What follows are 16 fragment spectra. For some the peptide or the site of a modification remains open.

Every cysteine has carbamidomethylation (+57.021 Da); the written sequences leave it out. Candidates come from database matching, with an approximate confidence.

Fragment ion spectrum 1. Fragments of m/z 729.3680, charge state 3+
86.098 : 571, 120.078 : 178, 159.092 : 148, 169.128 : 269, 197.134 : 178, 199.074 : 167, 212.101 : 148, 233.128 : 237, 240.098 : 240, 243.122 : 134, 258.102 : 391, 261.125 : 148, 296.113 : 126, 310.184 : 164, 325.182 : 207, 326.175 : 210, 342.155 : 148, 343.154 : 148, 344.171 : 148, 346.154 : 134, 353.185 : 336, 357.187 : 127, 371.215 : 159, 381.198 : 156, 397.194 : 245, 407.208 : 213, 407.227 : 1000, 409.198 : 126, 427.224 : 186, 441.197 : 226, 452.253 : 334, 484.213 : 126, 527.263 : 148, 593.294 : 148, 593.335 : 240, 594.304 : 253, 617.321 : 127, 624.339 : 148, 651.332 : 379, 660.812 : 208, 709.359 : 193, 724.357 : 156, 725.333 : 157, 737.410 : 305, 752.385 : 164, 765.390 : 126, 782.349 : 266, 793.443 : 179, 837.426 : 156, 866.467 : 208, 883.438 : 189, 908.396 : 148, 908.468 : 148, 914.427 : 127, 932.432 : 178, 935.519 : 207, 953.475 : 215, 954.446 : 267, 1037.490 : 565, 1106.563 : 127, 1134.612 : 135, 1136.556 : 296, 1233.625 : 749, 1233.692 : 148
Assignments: 407.227: y3+ +PYK, 908.468: y7+, 1037.490: y8+ +E, 1136.556: y9+ +V, 1233.625: y10+ +P, 617.321: y10++, 624.339: b6+, 737.410: b7+ +L, 866.467: b8+ +E, 953.475: b9+ +S, 240.098: b2-H2O+, 353.185: b3-H2O+, 452.253: b4-H2O+, 441.197: int PVED, 86.098: imm L/I, 159.092: imm W
Sequence: EQIVGPLESPVEDSLWPYK [highly likely, 90%]

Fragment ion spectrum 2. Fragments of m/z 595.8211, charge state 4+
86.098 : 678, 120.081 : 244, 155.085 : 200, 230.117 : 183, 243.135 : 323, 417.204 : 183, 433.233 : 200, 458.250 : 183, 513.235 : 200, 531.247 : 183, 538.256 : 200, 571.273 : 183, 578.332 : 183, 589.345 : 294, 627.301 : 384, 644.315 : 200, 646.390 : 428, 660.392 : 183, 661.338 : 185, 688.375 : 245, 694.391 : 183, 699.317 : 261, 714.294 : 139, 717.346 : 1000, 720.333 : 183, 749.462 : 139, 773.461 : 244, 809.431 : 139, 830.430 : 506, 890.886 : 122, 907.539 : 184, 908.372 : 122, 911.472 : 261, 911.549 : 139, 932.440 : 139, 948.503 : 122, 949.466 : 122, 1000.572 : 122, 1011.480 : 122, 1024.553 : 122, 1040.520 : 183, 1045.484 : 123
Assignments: 717.346: y6+, 830.430: y7+ +L, 417.204: b4+, 531.247: b5+ +N, 644.315: b6+ +I, 911.472: b9+ +PGL, 1024.553: b10+ +L, 699.317: y6-H2O+, 1040.520: y9-NH3+, 513.235: b5-H2O+, 627.301: b6-NH3+, 86.098: imm L/I
Sequence: TDLSNIPGLLAIDQVLPEESQK [highly likely, 90%]

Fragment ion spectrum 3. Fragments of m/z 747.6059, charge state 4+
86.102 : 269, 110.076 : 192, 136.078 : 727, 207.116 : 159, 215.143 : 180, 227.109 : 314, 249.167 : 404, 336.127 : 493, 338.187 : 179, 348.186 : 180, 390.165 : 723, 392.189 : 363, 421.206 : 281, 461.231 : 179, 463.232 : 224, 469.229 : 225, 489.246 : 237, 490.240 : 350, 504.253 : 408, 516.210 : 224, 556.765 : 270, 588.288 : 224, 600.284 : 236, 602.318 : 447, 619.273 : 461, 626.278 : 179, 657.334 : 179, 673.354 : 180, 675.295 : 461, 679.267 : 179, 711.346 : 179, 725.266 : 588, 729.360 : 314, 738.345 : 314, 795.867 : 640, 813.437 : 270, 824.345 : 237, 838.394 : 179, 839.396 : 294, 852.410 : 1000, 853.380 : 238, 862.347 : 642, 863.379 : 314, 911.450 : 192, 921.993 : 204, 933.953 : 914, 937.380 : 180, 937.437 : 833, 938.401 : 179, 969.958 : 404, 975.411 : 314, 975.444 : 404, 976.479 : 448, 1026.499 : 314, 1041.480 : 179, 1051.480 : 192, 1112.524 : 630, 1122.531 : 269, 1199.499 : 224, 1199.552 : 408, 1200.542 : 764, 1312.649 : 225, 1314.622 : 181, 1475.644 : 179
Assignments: 504.253: y4+, 619.273: y5+ +D, 975.444: y8+ +LNE, 1112.524: y9+ +H, 556.765: y9++, 1199.552: y10+ +S, 600.284: y10++, 1312.649: y11+ +L, 738.345: y12++ +Y, 795.867: y13++ +D, 852.410: y14++ +I, 933.953: y15++ +Y, 336.127: b3+ +YGD, 675.295: b6+ +IPE, 937.437: b8+ +YV, 729.360: y12-H2O++, 338.187: int LSH, 136.078: imm Y
Sequence: YGDIPEYVLAYIDYLSHLNEDNNTR [highly likely, 90%]

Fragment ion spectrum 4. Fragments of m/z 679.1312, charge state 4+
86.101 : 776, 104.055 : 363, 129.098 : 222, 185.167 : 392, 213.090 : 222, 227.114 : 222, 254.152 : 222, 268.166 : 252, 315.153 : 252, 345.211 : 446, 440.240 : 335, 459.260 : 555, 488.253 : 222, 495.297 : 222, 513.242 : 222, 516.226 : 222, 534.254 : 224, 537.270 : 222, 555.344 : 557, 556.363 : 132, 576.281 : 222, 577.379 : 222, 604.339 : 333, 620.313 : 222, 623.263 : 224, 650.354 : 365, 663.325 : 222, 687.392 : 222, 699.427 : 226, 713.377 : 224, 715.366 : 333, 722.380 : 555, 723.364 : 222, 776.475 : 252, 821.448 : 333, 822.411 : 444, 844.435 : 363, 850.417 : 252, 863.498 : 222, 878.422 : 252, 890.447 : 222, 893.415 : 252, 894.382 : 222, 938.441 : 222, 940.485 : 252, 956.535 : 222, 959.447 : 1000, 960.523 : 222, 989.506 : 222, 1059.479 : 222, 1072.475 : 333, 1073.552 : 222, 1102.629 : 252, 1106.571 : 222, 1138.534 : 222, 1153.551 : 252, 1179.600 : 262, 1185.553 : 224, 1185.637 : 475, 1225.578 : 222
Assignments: 345.211: y3+ +PTK, 555.344: y5+ +PL, 844.435: y7+ +EC, 959.447: y8+ +D, 1185.637: y10+ +LL, 1102.629: b11+, 185.167: a2+
Sequence: VIPLEDPLGPAVITLLLDECPLPTK [highly likely, 90%]

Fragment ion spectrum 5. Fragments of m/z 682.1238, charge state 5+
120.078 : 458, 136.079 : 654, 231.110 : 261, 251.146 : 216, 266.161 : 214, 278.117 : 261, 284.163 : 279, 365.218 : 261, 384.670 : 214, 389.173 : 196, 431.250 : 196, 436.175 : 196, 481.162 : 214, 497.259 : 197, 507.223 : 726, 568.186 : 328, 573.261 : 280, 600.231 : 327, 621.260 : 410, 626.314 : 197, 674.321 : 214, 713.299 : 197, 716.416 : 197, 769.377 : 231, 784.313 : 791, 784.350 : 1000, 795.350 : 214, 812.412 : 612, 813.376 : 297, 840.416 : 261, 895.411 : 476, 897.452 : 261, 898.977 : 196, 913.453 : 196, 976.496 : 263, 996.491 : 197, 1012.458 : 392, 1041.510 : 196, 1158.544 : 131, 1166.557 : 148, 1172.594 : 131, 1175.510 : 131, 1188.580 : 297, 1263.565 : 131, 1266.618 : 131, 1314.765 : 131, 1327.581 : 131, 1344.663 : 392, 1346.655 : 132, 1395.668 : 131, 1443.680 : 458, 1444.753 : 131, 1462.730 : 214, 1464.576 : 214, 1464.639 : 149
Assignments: 507.223: y4+, 621.260: y5+ +N, 1012.458: y8+ +DIY, 1175.510: y9+ +Y, 1464.576: y12+ +SDS, 600.231: b5+, 812.412: b7+ +IV, 913.453: b8+ +T, 1041.510: b9+ +Q, 1188.580: b10+ +F, 1395.668: y25-NH3++, 1443.680: b13-H2O+, 284.163: int SVP, 481.162: int DSYD, 120.078: imm F, 136.079: imm Y
Sequence: DAFEHIVTQFSSVPVSVVSDSYDIYNACEK [highly likely, 90%]

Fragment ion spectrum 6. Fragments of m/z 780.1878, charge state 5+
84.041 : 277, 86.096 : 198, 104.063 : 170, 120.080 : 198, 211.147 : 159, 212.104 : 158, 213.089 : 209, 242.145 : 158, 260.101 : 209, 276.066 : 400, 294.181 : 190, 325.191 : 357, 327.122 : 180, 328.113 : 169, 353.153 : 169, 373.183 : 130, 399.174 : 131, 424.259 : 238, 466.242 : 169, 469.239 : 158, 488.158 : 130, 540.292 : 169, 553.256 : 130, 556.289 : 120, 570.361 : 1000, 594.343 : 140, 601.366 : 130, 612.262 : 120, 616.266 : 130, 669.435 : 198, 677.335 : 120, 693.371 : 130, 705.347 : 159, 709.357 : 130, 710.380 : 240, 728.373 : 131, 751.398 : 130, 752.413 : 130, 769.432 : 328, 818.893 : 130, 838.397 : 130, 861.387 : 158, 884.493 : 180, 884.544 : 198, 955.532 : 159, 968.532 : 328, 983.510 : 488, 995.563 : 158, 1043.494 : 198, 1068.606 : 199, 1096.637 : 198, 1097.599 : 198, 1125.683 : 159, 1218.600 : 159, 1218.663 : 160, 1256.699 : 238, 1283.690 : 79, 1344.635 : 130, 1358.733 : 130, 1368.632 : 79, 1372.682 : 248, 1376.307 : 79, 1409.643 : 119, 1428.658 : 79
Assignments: 570.361: y5+, 669.435: y6+ +V, 1125.683: y10+, 1256.699: y11+ +M, 983.510: b8+, 995.563: y9-NH3+, 212.104: b2-H2O+, 213.089: b2-NH3+, 466.242: b4-NH3+, 693.371: b6-NH3+, 540.292: b9-NH3++, 677.335: b11-H2O++, 818.893: b14-H2O++, 325.191: int PVQ, 328.113: int DPD, 424.259: int VPNI, 86.096: imm L/I
Sequence: QTRPVQSWLCDPDAMEQGETPLTMLQSQVPNIVK [about even, 60%]

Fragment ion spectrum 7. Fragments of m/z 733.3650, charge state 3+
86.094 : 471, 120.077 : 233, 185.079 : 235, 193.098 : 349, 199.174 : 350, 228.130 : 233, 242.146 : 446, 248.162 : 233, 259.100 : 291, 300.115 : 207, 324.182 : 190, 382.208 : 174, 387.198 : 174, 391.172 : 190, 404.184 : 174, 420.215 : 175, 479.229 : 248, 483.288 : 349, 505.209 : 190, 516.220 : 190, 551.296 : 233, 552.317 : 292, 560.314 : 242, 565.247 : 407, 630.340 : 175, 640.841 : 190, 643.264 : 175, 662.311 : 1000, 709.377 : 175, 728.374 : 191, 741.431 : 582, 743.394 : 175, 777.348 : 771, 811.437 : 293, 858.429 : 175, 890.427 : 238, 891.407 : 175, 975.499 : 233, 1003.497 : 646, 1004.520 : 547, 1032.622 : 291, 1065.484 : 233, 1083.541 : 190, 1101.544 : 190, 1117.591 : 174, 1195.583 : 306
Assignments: 248.162: y2+ +TK, 565.247: y5+ +SDD, 662.311: y6+ +P, 890.427: y8+ +LD, 1003.497: y9+ +L, 1195.583: b10+, 1065.484: b9-NH3+, 193.098: a2+, 86.094: imm L/I
Sequence: GYFDQMLNLILLDPSDDTK [highly likely, 90%]

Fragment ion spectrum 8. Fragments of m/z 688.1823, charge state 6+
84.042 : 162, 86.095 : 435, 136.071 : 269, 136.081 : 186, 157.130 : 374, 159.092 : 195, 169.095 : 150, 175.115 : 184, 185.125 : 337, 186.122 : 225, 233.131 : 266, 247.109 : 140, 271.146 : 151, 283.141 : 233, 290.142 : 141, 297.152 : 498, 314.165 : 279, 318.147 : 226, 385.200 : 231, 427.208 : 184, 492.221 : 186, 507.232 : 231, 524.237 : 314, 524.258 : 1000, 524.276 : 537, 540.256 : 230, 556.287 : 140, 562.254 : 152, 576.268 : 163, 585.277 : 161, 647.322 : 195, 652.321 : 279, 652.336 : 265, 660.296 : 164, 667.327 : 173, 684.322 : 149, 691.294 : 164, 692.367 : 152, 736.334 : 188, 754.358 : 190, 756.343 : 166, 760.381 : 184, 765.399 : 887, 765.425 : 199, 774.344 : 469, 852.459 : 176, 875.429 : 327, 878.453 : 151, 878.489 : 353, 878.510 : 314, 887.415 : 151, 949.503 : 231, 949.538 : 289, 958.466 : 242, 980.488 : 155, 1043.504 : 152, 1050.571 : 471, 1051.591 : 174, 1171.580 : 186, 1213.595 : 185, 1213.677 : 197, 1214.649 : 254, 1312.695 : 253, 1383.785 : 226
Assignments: 290.142: y2+ +DR, 427.208: y3+ +H, 524.258: y4+ +P, 652.321: y5+ +Q, 765.399: y6+ +L, 878.489: y7+ +L, 949.538: y8+ +A, 1050.571: y9+ +T, 1312.695: y11+ +VY, 692.367: y12++ +A, 185.125: b2+ +AL, 314.165: b3+ +E, 760.381: b7+, 875.429: b8+ +D, 1043.504: b10+ +PA, 1171.580: b11+ +Q, 507.232: y4-NH3+, 318.147: y5-NH3++, 157.130: a2+, 283.141: int PAN, 540.256: int PAQWG, 86.095: imm L/I, 159.092: imm W
Sequence: ALEAFDLDPAQWGVNVQPYSGSPANLAVYTALLQPHDR [highly likely, 90%]

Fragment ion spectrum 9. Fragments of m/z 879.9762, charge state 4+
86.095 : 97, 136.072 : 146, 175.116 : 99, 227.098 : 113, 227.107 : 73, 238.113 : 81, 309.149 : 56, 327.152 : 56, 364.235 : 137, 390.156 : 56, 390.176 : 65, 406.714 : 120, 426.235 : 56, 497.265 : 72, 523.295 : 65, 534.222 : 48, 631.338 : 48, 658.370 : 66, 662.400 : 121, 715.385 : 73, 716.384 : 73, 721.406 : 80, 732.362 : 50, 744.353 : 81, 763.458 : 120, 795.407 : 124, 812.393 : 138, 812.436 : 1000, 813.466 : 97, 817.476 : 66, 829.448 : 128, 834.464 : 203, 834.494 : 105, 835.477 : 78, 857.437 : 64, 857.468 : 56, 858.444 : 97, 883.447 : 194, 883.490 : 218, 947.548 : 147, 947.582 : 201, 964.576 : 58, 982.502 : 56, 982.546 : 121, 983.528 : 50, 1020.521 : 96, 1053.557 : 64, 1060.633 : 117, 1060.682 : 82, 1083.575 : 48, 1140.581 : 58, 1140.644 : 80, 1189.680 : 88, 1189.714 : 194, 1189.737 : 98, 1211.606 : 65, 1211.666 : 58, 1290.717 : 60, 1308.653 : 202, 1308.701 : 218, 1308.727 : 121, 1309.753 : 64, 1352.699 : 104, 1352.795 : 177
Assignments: 175.116: y1+ +R, 715.385: y7+, 812.436: y8+ +P, 406.714: y8++, 883.447: y9+ +A, 982.546: y10+ +V, 1053.557: y11+ +A, 1140.581: y12+ +S, 1308.701: y14+ +PA, 364.235: b3+ +LLH, 662.400: b6+ +INA, 763.458: b7+ +T, 834.494: b8+ +A, 947.582: b9+ +L, 1060.633: b10+ +L, 1189.680: b11+ +E, 795.407: y8-NH3+, 426.235: int PASAV, 534.222: int PEYSG, 86.095: imm L/I
Sequence: LLHINATALLEYPEYSGPLLPASAVAPGPSALDR [highly likely, 90%]

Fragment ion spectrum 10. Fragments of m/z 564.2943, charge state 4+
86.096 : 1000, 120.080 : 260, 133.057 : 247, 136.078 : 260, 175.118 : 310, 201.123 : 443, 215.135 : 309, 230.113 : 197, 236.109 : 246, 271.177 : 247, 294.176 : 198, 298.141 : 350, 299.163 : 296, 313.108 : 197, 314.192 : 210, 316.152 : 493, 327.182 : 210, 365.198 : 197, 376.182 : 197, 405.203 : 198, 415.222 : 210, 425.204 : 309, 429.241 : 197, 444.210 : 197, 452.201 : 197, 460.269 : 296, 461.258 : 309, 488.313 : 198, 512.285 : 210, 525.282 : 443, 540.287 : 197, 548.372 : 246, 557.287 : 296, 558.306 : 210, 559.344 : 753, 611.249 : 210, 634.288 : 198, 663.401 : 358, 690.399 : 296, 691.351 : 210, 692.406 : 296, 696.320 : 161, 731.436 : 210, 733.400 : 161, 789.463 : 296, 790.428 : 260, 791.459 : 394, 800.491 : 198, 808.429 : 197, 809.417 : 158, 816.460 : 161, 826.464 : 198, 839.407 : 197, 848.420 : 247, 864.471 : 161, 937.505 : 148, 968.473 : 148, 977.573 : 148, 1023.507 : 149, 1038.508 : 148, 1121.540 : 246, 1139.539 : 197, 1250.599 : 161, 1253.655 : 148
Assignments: 460.269: y4+, 559.344: y5+ +V, 201.123: b2+ +LS, 316.152: b3+ +D, 429.241: b4+ +L, 557.287: b5+ +Q, 848.420: b15++, 298.141: b3-H2O+, 839.407: b15-H2O++, 444.210: int SDLQ, 86.096: imm L/I
Sequence: LSDLQTQLSHEIQSDVLTIN [highly likely, 90%]

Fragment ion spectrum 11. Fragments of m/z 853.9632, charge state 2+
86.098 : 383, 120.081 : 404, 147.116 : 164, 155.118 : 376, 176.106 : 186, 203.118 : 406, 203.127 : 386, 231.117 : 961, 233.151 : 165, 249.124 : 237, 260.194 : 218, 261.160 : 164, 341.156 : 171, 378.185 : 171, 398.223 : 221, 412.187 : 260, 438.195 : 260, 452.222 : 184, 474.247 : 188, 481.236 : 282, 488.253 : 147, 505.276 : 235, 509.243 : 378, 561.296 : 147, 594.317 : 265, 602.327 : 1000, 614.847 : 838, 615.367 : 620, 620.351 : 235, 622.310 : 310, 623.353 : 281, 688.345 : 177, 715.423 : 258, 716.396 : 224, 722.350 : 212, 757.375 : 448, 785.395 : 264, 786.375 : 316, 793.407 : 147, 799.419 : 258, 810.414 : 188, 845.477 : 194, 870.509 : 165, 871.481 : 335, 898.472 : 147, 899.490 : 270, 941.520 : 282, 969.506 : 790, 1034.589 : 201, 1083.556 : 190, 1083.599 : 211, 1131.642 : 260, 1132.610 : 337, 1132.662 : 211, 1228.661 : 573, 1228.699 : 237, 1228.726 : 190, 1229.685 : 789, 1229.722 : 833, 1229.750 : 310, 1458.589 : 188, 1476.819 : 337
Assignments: 260.194: y2+ +IK, 1034.589: y9+, 1131.642: y10+ +P, 1228.699: y11+ +P, 614.847: y11++, 1476.819: y13+ +FT, 231.117: b2+ +VM, 378.185: b3+ +F, 203.118: a2+, 86.098: imm L/I, 120.081: imm F
Sequence: VMFTPPDQALYLAIK [highly likely, 90%]

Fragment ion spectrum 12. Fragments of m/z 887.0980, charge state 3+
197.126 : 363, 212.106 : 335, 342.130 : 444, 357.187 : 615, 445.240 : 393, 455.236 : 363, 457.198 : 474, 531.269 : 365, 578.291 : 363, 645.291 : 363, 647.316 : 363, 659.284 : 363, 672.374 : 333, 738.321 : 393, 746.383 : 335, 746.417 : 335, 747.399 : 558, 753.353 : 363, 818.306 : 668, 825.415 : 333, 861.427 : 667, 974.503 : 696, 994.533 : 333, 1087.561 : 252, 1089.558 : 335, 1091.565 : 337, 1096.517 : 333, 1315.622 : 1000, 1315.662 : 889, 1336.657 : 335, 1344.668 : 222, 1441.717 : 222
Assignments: 746.383: y6+, 861.427: y7+ +D, 974.503: y8+ +L, 1315.622: y11+ +PED, 1344.668: b11+, 1441.717: b12+ +P, 357.187: y3-NH3+, 342.130: int PED
Sequence: VDLSMEWIQELPEDLDVCIAQR [about even, 60%]

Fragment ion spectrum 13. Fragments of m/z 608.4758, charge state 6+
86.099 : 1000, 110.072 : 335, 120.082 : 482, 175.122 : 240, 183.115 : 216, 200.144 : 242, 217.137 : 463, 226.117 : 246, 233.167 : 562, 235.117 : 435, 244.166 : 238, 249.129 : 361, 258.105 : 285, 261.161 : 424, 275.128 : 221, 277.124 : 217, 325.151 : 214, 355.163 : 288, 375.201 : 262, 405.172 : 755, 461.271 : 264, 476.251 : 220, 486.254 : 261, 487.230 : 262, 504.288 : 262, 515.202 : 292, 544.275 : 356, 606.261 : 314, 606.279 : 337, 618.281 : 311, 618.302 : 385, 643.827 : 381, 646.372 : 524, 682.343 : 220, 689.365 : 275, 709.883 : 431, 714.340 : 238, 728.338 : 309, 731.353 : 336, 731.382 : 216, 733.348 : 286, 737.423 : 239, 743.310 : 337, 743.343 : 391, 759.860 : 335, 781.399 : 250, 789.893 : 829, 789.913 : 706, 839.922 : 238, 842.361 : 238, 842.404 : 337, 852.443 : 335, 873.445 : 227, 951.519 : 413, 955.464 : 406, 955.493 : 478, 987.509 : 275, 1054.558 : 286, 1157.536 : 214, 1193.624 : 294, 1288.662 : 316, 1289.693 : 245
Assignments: 175.122: y1+ +R, 375.201: y3+ +AE, 606.261: y5+ +CA, 743.310: y6+ +H, 842.404: y7+ +V, 955.464: y8+ +I, 1054.558: y9+ +V, 1288.662: y11+ +PH, 839.922: y14++ +DFQ, 405.172: b3+ +FEQ, 618.281: b5+ +VN, 731.382: b6+ +L, 714.340: b6-NH3+, 86.099: imm L/I, 110.072: imm H, 120.082: imm F
Sequence: FEQVNLLDSNAVHHIIHDFQPHVIVHCAAER [highly likely, 90%]

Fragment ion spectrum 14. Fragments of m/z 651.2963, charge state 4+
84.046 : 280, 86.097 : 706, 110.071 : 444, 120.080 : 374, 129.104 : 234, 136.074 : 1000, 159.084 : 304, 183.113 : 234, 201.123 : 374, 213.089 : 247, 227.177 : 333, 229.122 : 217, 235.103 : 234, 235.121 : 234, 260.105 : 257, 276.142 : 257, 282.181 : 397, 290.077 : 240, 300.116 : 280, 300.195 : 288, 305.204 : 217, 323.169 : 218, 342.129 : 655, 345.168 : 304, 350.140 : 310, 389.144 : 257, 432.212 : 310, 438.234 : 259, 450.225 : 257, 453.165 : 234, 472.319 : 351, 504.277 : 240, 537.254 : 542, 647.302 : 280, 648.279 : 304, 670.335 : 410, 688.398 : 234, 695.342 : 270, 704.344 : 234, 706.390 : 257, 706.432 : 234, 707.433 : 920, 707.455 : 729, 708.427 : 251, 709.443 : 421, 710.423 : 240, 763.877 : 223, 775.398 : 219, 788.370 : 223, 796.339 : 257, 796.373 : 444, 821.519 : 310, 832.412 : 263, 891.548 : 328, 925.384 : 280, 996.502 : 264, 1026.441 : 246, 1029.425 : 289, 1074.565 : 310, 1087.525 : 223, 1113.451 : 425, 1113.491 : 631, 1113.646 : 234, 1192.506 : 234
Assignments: 450.225: y4+, 537.254: y5+ +S, 796.339: y7+ +MQ, 925.384: y8+ +E, 1026.441: y9+ +T, 1113.491: y10+ +S, 201.123: b2+ +VT, 300.195: b3+ +V, 1192.506: b10+, 129.104: y1-H2O+, 432.212: y4-H2O+, 647.302: y6-H2O+, 648.279: y6-NH3+, 183.113: b2-H2O+, 282.181: b3-H2O+, 670.335: b6-H2O+, 342.129: int PED, 136.074: imm Y
Sequence: VTVVCEPEDYVVVSTEMQSSESK [highly likely, 90%]

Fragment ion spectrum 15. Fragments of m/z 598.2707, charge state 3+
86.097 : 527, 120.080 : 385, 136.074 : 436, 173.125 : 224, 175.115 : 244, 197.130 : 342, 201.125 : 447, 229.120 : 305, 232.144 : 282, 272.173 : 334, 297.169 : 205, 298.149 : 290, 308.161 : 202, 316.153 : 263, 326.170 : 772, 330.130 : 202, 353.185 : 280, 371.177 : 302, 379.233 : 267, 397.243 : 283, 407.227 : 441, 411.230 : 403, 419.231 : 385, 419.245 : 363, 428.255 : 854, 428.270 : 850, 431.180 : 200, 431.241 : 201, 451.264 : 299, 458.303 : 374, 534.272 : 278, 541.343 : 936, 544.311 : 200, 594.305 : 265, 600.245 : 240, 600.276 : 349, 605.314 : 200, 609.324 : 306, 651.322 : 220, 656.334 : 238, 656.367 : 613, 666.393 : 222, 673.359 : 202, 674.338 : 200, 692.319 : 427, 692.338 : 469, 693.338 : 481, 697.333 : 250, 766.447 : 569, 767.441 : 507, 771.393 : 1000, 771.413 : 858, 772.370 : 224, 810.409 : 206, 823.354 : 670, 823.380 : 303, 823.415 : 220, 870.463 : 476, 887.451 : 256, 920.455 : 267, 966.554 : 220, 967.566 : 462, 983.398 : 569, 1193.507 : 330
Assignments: 272.173: y2+ +PR, 419.245: y3+ +F, 534.272: y4+ +D, 605.314: y5+ +A, 692.338: y6+ +S, 823.380: y7+ +M, 983.398: y8+ +C, 600.276: b6+, 697.333: b7+ +P, 810.409: b8+ +L, 674.338: y6-H2O+, 86.097: imm L/I, 120.080: imm F
Sequence: ANEDAVPLCMSADFPR [highly likely, 90%]

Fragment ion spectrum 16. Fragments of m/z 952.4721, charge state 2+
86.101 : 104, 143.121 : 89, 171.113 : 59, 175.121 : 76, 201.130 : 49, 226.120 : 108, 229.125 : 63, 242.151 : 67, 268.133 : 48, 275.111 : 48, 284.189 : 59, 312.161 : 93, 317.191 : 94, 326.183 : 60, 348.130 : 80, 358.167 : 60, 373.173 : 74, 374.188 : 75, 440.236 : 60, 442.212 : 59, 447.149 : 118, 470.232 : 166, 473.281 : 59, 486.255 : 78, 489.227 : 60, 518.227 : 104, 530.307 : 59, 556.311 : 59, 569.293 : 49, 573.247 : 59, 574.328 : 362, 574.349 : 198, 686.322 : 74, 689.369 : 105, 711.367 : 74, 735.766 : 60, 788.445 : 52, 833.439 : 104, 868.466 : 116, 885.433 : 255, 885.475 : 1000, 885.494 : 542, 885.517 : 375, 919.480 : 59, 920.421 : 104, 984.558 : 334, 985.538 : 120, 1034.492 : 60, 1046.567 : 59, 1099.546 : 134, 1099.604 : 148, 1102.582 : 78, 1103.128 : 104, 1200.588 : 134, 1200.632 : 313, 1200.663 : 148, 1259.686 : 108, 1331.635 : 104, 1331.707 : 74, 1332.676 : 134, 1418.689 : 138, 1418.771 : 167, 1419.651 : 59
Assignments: 175.121: y1+ +R, 317.191: y3+ +AA, 473.281: y5+ +GV, 574.328: y6+ +T, 689.369: y7+ +D, 885.475: y9+ +PV, 984.558: y10+ +V, 1200.632: y12+ +TD, 1418.689: y14+ +SM, 171.113: b2+ +GL, 486.255: b5+ +LSD, 920.421: b9+, 229.125: y2-NH3+, 556.311: y6-H2O+, 868.466: y9-NH3+, 686.322: b7-H2O+, 242.151: int VAA, 373.173: int VDTG, 569.293: int PVDTGV
Sequence: GLLSDSMTDVPVDTGVAAR [almost certain, 99%]

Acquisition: Taxon: Homo sapiens. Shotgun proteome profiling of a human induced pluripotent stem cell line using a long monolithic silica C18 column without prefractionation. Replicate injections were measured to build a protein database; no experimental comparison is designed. Proteolytic enzyme: trypsin. The instrument used was TripleTOF 5600.